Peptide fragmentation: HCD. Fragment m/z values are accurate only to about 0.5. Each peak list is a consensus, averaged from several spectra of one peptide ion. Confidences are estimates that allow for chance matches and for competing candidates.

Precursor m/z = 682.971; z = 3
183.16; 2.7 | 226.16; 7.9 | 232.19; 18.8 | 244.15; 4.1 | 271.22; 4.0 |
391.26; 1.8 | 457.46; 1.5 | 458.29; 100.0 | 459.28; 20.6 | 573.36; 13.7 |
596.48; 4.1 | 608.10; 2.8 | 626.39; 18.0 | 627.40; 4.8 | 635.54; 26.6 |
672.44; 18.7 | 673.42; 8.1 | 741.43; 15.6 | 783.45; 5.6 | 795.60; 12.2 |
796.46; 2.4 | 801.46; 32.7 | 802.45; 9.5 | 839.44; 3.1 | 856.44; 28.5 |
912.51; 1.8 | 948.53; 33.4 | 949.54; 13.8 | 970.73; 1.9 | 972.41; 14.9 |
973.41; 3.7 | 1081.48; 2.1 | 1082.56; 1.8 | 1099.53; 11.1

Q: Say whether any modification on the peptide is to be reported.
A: No.

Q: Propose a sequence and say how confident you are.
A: RAAPDDDDDKFEVDPEGR (confidence 99%)

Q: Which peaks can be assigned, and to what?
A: y2 = 232.19; a3 = 271.22; y4 = 458.29; y4 13C = 459.28; y5 = 573.36; y10^2+ = 596.48; b6 = 626.39; b6 13C = 627.40; y6 = 672.44; y6 13C = 673.42; b7 = 741.43; y7-H2O = 783.45; b14^2+ = 795.60; y7 = 801.46; y7 13C = 802.45; b8-NH3 = 839.44; b8 = 856.44; y8 = 948.53; y8 13C = 949.54; b10-H2O = 1081.48; b10 = 1099.53

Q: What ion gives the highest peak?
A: That peak, m/z 458.29, is y4: the last 4 residues (PEGR), charge 1+.

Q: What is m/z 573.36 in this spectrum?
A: The identity of the m/z 573.36 peak is y5: the last 5 residues (DPEGR), charge 1+.

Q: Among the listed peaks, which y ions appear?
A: y2, y4, y5, y6, y7, y8 and y10.

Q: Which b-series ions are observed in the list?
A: b6, b7, b8, b10 and b14.